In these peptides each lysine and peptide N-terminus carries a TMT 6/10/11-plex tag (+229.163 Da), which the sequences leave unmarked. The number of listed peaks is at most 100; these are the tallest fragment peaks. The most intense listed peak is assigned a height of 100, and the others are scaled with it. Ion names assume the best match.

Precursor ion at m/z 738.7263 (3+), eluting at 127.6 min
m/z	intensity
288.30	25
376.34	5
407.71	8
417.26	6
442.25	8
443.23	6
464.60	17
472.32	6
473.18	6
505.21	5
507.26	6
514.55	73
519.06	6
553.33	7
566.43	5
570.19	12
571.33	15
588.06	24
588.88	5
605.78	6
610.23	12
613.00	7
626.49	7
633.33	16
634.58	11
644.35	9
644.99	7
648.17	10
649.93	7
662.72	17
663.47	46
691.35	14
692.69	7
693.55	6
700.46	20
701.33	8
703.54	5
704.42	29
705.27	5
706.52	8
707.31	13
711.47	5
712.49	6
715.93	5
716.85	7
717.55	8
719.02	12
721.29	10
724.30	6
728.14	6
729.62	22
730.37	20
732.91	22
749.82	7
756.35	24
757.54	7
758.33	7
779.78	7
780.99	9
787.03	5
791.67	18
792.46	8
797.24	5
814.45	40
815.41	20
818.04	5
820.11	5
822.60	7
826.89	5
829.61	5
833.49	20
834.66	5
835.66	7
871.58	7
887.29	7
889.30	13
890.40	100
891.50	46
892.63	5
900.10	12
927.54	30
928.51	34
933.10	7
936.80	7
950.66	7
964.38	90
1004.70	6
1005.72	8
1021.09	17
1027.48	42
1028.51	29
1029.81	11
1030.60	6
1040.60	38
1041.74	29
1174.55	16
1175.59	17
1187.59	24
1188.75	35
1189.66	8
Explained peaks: 288.30 y2 +LR, 417.26 y3 +Q(deam), 633.33 y5 +SE, 704.42 y6 +A, 833.49 y7 +E, 890.40 y8 +G, 1027.48 y9 +H, 514.55 y9(2+), 1174.55 y10 +F, 588.06 y10(2+), 644.35 y11(2+) +L, 822.60 y14(2+) +ENL, 442.25 b2 +LV, 571.33 b3 +E, 700.46 b4 +E, 814.45 b5 +N, 927.54 b6 +L, 1040.60 b7 +L, 1187.59 b8 +F, 691.35 b10(2+) +HG, 791.67 b12(2+) +EA, 964.38 b15(2+) +SEQ(deam), 553.33 b3-18, 732.91 p-18(3+), 701.33 b4 iso1, 705.27 y6 iso1, 834.66 y7 iso1, 891.50 y8 iso1, 1028.51 y9 iso1, 1041.74 b7 iso1
Suggested sequence: LVEENLLFHGEASEQ(deam)LR - highly likely, 95%
Molecular formula: C95[13C]4H157N24[15N]O32; Theoretical neutral mass: 2213.1531 Da; Error: +1.8 ppm; Explained intensity: 54%; Bond coverage: 13 of 16; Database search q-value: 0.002; From protein: Hexokinase-4 (Gck, P52792); Residues: 309-325; Neutral mass: 2213.157 Da

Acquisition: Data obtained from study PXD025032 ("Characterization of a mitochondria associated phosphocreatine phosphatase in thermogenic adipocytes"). organism=Mus musculus. The digest was prepared with trypsin. The mass spectrometer used was Orbitrap Fusion Lumos, with CID as the fragmentation method. Fragments were measured at unit resolution, so match them within 0.5 m/z.